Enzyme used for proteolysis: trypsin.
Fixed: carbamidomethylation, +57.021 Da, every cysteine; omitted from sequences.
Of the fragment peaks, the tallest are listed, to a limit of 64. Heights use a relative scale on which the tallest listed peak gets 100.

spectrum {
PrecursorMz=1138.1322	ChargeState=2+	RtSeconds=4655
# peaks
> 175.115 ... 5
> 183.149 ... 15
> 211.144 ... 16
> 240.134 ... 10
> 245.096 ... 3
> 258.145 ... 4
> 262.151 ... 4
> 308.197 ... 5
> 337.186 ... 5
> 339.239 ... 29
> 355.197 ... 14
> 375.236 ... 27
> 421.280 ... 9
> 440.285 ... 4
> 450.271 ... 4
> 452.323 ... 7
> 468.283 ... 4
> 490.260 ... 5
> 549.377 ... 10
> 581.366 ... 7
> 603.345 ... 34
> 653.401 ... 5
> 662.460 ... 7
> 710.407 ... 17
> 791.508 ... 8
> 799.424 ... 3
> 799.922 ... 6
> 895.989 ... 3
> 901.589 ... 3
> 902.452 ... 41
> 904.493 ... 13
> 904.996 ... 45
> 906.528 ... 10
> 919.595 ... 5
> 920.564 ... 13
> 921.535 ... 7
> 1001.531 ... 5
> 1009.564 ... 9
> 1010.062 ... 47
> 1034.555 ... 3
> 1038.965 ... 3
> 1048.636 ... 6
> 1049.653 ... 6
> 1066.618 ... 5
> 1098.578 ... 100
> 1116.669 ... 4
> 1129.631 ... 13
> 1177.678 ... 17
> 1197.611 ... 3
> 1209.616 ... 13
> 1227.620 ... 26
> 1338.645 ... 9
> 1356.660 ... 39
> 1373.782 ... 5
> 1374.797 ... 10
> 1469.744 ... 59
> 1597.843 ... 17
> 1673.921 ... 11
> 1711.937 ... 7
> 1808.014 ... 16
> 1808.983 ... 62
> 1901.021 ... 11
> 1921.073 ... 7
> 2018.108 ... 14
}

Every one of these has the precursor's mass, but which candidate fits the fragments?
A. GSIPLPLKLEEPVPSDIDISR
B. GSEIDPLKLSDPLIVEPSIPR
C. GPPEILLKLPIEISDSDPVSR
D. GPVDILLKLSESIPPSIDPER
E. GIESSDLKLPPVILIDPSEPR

A, which is GSIPLPLKLEEPVPSDIDISR.

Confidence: 99%
Ion assignments: 1098.578 (y10) | 1469.744 (y13) | 902.452 (y8) | 1356.660 (y12) | 603.345 (y5) | 339.239 (PLK internal) | 375.236 (y3) | 1227.620 (y11) | 1597.843 (y14) | 710.407 (PLKLEE internal) | 1177.678 (b11) | 211.144 (IP internal) | 183.149 (IP-CO internal) | 355.197 (b4) | 2018.108 (y18) | 1209.616 (y11-H2O) | 904.493 (y16++) | 1901.021 (b18) | 549.377 (PLPLK internal) | 240.134 (b3-H2O) | 421.280 (IPLP internal) | 1009.564 (y18++) | 1338.645 (y12-H2O) | 452.323 (LPLK internal) | 581.366 (PLKLE internal) | 1921.073 (y17) | 662.460 (PLPLKL internal) | 1048.636 (b10) | 337.186 (b4-H2O) | 490.260 (y4) | 919.595 (b9) | 308.197 (PLP internal) | 1001.531 (y9) | 440.285 (a5) | 468.283 (b5) | 262.151 (y2) | 258.145 (b3) | 450.271 (b5-H2O) | 901.589 (b9-H2O) | 895.989 (y16-NH3++) | 799.424 (y14++)